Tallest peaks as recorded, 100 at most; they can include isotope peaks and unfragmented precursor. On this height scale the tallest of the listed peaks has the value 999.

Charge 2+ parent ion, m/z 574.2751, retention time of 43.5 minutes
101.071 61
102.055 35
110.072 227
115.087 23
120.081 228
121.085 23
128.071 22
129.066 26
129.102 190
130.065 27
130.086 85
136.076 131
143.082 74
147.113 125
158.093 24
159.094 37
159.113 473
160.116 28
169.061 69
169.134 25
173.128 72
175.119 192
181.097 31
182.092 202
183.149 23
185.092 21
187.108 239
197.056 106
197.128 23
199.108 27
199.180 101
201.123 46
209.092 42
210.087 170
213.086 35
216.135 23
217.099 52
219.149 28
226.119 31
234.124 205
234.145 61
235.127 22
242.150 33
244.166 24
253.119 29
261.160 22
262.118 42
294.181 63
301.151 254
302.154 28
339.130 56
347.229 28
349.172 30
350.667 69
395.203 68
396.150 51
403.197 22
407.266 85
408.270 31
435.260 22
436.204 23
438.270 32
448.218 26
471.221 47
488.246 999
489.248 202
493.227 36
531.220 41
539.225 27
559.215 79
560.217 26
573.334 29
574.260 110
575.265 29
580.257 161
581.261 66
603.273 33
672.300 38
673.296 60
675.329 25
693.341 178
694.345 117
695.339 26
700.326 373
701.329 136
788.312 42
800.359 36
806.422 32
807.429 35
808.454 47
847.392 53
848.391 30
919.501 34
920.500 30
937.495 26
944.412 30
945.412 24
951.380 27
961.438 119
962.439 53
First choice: SVNFPDPSER 99%
PTMs: none; Molecular formula: C49H74N14O18; Backbone bonds with an ion: 6 of 9; Protein's organism: Drosophila melanogaster; Termini: one end was not made by the enzyme
Ion assignments:
488.246 → y4
159.113 → a2
700.326 → y6
301.151 → b3
187.108 → b2
120.081 → imm. F
234.124 → int(NF-CO)
489.248 → y4 13C
175.119 → y1
701.329 → y6 13C
961.438 → y8
350.667 → y6++
962.439 → y8 13C
847.392 → y7
471.221 → y4-NH3
262.118 → int(NF)
213.086 → int(PD)
102.055 → imm. E
603.273 → y5
848.391 → y7 13C
944.412 → y8-NH3
160.116 → a2 13C
302.154 → b3 13C
448.218 → b4
158.093 → y1-NH3
945.412 → y8-NH3 13C
121.085 → imm. F 13C
235.127 → int(NF-CO) 13C
185.092 → int(PS)

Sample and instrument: Organism(s): Drosophila melanogaster. Proteins were subjected to digestion with trypsin. Precursors were fragmented using HCD; instrument: Q Exactive.